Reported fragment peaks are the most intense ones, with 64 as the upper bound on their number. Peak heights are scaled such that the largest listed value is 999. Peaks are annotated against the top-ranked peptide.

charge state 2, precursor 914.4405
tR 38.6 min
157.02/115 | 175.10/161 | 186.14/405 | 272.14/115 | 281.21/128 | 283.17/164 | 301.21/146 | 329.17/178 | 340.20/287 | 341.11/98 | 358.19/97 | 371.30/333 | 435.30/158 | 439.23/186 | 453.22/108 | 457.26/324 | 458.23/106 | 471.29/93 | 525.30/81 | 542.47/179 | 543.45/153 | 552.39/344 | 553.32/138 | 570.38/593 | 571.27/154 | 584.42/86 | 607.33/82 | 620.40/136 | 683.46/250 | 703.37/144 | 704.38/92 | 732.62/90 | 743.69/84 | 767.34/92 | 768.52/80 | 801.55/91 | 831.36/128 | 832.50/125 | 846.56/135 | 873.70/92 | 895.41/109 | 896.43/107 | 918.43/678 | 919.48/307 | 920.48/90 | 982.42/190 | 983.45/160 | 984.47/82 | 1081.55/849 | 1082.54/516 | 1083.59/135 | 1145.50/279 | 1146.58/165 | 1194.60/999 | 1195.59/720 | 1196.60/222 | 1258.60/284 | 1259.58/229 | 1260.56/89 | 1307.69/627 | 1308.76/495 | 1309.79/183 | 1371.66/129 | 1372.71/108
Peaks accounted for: 175.10: y1+; 435.30: y3+; 607.33: y5+; 767.34: y6+; 895.41: y7+; 982.42: y8+; 1145.50: y9+; 1258.60: y10+; 1371.66: y11+; 272.14: b3+; 329.17: b4+; 457.26: b5+; 570.38: b6+; 683.46: b7+; 846.56: b8+; 439.23: b5-H2O+; 552.39: b6-H2O+; 301.21: a4+; 458.23: b5+ iso1; 571.27: b6+ iso1; 1146.58: y9+ iso1; 1259.58: y10+ iso1; 1372.71: y11+ iso1
Likeliest peptide: VGDGKILYSQC(+57.02)GDLM(+15.99)R (confident)
Formula: C76H126N22O26S2
Mass error: +0.5 ppm
Bond coverage: 11 of 15
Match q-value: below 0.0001
From protein: Myosin light chain 6B (Myl6b, Q8CI43)
Order not shown by the fragments: V1-D3, G12-D13, L14-M15

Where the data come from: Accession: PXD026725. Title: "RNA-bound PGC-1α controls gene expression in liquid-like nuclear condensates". This sample is of Mus musculus origin. Enzymatic digestion was performed using trypsin. Expect fragment mass errors of up to 0.5 m/z.